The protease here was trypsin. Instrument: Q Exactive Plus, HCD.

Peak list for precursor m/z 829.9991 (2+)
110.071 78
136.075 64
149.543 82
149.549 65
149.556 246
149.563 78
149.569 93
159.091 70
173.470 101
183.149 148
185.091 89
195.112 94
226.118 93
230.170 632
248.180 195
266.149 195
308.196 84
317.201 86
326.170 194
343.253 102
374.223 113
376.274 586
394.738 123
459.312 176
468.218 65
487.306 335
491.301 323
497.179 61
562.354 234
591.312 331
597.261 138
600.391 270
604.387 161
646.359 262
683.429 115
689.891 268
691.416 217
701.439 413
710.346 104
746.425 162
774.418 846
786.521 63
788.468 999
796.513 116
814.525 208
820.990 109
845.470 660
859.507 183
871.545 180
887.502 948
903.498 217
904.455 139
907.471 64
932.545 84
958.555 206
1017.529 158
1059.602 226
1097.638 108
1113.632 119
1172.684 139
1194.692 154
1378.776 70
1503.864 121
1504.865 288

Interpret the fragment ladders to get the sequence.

Converting the precursor at m/z 829.9991 (2+) to neutral mass gives 1657.984 Da.

From a start of water plus a proton (19.018), the y ions read from the C-terminal end:
y1 376.274: +357.256 = K(+229.16)
y2 562.354: +186.080 = W
y? 845.470: +283.116 = tentatively P + W, order unknown
y? 958.555: +113.085 = L/I
y? 1059.602: +101.047 = T
y? 1172.684: +113.082 = L/I
Last y ion to MH+: 486.31 = tentatively R + T, after taking off the terminal +229.16, order unknown

With a proton (1.007) as the starting point, the b ladder from the N-terminus reads:
b1 317.201: +316.194 = S with the terminal +229.16
b2 374.223: +57.022 = G
b3 487.306: +113.083 = L/I
b4 600.391: +113.085 = L/I
b5 701.439: +101.048 = T
b6 814.525: +113.086 = L/I
b7 871.545: +57.020 = G
b9 1097.638: +226.093 = tentatively E + P, order unknown
Last b ion to MH+ minus water: 543.34 = tentatively K(+229.16) + W, order unknown

Sequence with mass gaps: [TMT6plex]-SGLLTLG(226.093 Da)WK[TMT6plex]. L is written for L/I.

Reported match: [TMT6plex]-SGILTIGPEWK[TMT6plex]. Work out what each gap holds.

PE weighs 226.095, for the gap of 226.093.
Peptide mass: 1657.981 Da (calculated).

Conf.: confident, 99%
Fragment matches: 376.274 (y1) | 562.354 (y2) | 845.470 (y5) | 958.555 (y6) | 1059.602 (y7) | 1172.684 (y8) | 317.201 (b1) | 374.223 (b2) | 487.306 (b3) | 600.391 (b4) | 701.439 (b5) | 814.525 (b6) | 871.545 (b7) | 1097.638 (b9) | 683.429 (b5-H2O) | 796.513 (b6-H2O) | 459.312 (a3) | 820.990 (prec-H2O²⁺) | 159.091 (immonium W) | 230.170 (intact tag)